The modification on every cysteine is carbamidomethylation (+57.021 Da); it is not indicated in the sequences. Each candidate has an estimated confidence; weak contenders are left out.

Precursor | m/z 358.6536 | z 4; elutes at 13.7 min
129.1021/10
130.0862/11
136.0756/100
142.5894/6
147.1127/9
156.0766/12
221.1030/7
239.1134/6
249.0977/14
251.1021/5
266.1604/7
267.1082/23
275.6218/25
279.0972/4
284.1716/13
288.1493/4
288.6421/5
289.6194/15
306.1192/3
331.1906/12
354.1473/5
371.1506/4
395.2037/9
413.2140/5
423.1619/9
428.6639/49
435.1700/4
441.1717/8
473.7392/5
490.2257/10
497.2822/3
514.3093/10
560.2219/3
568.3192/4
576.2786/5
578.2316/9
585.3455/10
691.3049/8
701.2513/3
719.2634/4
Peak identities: y1 147.1127, y2 284.1716, y2++ 142.5894, y3 413.2140, y4 576.2786, y4++ 288.6421, y5 691.3049, b2 267.1082, b4 441.1717, b5 578.2316, b5++ 289.6194, b6++ 371.1506, b7++ 428.6639, y1-H2O 129.1021, y1-NH3 130.0862, y2-H2O 266.1604, y3-H2O 395.2037, b2-H2O 249.0977, b4-H2O 423.1619, b5-H2O 560.2219, a2 239.1134, int(YD-CO) 251.1021, int(YD) 279.0972, Imm-Y 136.0756
First choice: HESSHYDYEHK
P(correct): 0.99
Precursor error: +0.1 ppm
Matched intensity: 74%
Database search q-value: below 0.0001
Species: Trichoplusia ni
Neutral mass: 1430.585 Da

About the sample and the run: In terms of species, the sample is from Trichoplusia ni. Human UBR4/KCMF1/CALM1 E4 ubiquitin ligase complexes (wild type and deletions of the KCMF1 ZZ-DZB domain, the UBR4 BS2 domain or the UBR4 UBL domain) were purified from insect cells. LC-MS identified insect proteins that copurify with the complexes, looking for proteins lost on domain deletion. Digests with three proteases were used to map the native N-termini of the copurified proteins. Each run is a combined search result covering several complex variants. Sample details: strain: High Five cells; material: purified recombinant human UBR4/KCMF1/CALM1 complex with copurified insect proteins; extract: HisTrap affinity and size-exclusion purification. The proteins underwent trypsin digestion. Fragmentation by HCD; spectra measured on Orbitrap Exploris 480.